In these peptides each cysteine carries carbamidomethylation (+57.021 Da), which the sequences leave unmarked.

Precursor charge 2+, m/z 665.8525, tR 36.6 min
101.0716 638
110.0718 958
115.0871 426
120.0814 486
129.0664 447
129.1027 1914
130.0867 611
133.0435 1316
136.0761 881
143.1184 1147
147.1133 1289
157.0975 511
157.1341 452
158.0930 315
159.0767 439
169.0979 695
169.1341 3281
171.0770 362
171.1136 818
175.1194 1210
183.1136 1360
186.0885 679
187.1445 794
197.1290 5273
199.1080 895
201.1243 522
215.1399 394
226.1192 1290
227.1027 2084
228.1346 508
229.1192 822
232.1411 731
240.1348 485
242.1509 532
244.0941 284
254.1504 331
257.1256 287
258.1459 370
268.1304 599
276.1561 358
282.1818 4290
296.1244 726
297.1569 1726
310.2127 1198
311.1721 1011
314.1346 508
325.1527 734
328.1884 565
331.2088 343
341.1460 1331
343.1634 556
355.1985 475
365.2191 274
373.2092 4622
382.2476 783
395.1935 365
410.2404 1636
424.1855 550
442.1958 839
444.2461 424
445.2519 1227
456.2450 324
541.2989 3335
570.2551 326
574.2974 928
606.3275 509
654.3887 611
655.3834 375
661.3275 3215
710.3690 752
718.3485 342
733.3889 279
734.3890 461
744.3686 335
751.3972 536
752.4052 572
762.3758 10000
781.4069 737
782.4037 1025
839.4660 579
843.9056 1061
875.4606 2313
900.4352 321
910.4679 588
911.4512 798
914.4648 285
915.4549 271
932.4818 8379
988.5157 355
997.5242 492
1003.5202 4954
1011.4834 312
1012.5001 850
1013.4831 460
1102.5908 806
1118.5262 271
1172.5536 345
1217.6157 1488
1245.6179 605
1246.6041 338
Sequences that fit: {"IS(fo)VAGITSENVGR": "highly likely"}
Mods: formylation on S2
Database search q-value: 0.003
Fragment matches:
m/z 762.38: y7
m/z 932.48: y9
m/z 1003.52: y10
m/z 661.33: y6
m/z 875.46: y8
m/z 1217.62: y12
m/z 445.25: y4
m/z 175.12: y1
m/z 574.30: y5
m/z 229.12: b2
m/z 1102.59: y11
m/z 325.15: internal ENV-H2O
m/z 232.14: y2
m/z 328.19: b3
m/z 343.16: internal ENV
m/z 242.15: internal AGI
m/z 201.12: a2
m/z 228.13: internal VAG
m/z 331.21: y3
m/z 744.37: y7-H2O
m/z 456.25: b5
m/z 158.09: y1-NH3
m/z 914.46: y9-H2O
m/z 915.45: y9-NH3

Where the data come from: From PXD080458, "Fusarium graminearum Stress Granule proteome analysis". The sample was taken from Fusarium graminearum. Stress granule-enriched fraction separated by SDS-PAGE; bands excised and trypsin digested; EASY-nLC-1000 with PepMap C18, 90 min gradient; Q Exactive, positive mode, data-dependent top-10 HCD. Sample details: extract: stress granule-enriched fraction. enzyme=trypsin. Spectra from Q Exactive.